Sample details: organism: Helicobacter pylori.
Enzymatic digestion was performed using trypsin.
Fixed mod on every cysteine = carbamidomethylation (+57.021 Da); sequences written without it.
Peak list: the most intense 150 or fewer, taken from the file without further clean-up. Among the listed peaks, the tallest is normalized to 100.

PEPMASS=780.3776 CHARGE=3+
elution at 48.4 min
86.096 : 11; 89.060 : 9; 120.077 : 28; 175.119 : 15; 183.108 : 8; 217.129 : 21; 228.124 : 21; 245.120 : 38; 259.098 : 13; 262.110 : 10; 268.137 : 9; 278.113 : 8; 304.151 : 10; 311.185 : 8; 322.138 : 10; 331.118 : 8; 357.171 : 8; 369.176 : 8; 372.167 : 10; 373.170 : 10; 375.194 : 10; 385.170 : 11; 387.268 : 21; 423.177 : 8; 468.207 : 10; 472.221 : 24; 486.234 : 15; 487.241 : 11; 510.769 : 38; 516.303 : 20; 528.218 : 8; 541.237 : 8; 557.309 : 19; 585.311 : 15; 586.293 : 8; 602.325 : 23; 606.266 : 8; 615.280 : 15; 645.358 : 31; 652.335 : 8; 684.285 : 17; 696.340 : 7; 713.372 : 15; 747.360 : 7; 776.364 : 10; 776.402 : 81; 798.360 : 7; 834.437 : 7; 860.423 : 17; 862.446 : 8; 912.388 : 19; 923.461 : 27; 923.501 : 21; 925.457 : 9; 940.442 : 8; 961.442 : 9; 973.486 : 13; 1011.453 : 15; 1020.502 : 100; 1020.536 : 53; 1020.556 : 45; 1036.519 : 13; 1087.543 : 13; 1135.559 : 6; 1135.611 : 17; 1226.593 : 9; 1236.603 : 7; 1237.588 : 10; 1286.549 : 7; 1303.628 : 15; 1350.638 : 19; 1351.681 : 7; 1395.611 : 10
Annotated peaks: 175.12 = y1 +R, 387.27 = y3 +LV, 645.36 = y5 +EE, 1036.52 = y8 +PFM[Oxidation], 602.33 = b6, 860.42 = b8 +EE, 973.49 = b9 +L, 1087.54 = b10 +N, 1303.63 = b12 +TD, 472.22 = b5-17, 585.31 = b6-17, 713.37 = b7-18, 86.10 = imm(L/I)
Best candidate: AGVFNIEELNTDPFM[Oxidation]EELVR
How sure: likely
Other possibilities: AGVFNIEELNTDP[Oxidation]FMEELVR (long shot)
These differ only in where the modification sits.
Measured neutral mass: 2338.111 Da